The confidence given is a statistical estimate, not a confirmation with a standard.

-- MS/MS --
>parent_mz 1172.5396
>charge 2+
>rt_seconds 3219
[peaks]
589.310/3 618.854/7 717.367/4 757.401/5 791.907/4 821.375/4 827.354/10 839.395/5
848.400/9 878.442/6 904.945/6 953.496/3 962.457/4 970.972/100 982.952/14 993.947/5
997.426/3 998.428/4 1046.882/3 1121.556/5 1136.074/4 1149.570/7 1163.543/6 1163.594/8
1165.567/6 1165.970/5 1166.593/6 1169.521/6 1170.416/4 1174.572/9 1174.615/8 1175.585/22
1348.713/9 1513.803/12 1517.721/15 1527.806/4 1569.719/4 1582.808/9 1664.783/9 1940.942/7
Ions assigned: 589.310 = y4, 717.367 = y5, 1517.721 = y13, 1664.783 = y14, 827.354 = b7, 1163.543 = parent-H2O 2+
Hits:
1. YSDVSQFPEGSSTEIQVWER (low, 60%)

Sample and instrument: The specimen is from Arabidopsis thaliana. Recorded for this sample: extract: IgG bead affinity purification, in-gel tryptic digest. The digestion used trypsin. Analysis was carried out on maXis.